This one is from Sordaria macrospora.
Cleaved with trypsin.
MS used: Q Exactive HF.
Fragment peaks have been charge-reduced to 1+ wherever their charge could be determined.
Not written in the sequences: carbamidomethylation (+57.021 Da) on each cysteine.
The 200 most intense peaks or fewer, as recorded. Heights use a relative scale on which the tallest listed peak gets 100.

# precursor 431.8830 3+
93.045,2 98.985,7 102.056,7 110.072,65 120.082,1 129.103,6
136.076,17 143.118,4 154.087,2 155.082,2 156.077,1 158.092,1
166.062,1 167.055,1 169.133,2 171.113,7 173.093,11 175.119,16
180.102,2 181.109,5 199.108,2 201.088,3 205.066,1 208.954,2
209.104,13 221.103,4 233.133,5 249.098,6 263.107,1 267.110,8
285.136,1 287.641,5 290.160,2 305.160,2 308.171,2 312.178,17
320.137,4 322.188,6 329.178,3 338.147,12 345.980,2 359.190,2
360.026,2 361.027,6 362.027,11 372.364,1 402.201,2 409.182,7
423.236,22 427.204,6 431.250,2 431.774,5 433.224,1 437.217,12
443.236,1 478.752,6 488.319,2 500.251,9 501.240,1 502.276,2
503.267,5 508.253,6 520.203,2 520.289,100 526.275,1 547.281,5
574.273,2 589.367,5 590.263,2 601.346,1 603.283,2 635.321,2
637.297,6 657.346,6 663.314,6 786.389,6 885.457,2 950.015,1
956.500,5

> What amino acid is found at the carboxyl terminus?
R (arginine).

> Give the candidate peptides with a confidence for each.
1) AEHAVEHPTFR [99%]

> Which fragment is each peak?
102.056: imm E, 110.072: imm H, 120.082: imm F, 143.118: int AV-CO, 158.092: y1-NH3, 171.113: int AV, 173.093: a2, 175.119: y1, 181.109: int HA-CO, 199.108: int PT, 201.088: b2, 209.104: int HA, 249.098: int EH-H2O, 267.110: int EH, 305.160: y2-NH3, 308.171: int HAV, 320.137: b3-H2O, 322.188: y2, 329.178: y5++, 338.147: b3, 409.182: b4, 423.236: y3, 427.204: b8-H2O++, 437.217: int EHAV, 443.236: y7++, 478.752: y8++, 502.276: y4-H2O, 503.267: y4-NH3, 508.253: b5, 520.289: y4, 547.281: y9++, 603.283: y10-NH3++, 637.297: b6, 657.346: y5, 786.389: y6, 885.457: y7, 956.500: y8